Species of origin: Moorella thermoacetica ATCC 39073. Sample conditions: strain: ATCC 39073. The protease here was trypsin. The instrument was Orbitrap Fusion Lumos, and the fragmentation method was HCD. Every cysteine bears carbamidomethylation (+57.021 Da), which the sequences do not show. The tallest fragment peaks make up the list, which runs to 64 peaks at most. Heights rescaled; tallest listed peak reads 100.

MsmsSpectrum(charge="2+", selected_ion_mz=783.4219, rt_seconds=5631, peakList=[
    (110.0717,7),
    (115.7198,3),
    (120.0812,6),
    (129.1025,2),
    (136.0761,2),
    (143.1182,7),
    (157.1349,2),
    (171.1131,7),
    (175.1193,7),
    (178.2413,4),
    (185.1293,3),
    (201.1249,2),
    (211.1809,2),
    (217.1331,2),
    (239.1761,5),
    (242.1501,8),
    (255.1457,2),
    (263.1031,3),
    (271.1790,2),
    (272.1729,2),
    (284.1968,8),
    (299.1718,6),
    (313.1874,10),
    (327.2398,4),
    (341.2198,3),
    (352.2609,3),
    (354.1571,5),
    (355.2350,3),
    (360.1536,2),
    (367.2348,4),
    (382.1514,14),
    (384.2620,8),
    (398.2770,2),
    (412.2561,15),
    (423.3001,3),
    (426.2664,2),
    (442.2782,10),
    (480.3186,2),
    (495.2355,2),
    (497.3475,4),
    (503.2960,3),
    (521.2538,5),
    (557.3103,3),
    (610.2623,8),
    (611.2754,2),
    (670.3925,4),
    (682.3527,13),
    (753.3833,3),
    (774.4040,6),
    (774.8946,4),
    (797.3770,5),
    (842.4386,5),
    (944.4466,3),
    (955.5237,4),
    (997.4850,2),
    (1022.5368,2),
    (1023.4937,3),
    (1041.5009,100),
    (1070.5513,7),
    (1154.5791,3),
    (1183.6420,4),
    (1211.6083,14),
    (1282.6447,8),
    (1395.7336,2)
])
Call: AVLAGIPFDATTSFR
Chance of being right: 99%
Formula: C72H112N18O21; Theoretical neutral mass: 1564.8249 Da; Precursor neutral mass: 1564.829 Da
Labelled peaks: [(120.0812, "Imm-F"), (143.1182, "a2"), (157.1349, "LA-CO internal"), (171.1131, "b2"), (175.1193, "y1"), (185.1293, "LA internal"), (242.1501, "LAG internal"), (263.1031, "FD internal"), (284.1968, "b3"), (327.2398, "a4"), (341.2198, "VLAG internal"), (355.2350, "b4"), (360.1536, "PFD internal"), (384.2620, "a5"), (412.2561, "b5"), (521.2538, "y9++"), (682.3527, "y6"), (797.3770, "y7"), (944.4466, "y8"), (955.5237, "b10"), (1023.4937, "y9-H2O"), (1041.5009, "y9"), (1154.5791, "y10"), (1211.6083, "y11"), (1282.6447, "y12"), (1395.7336, "y13")]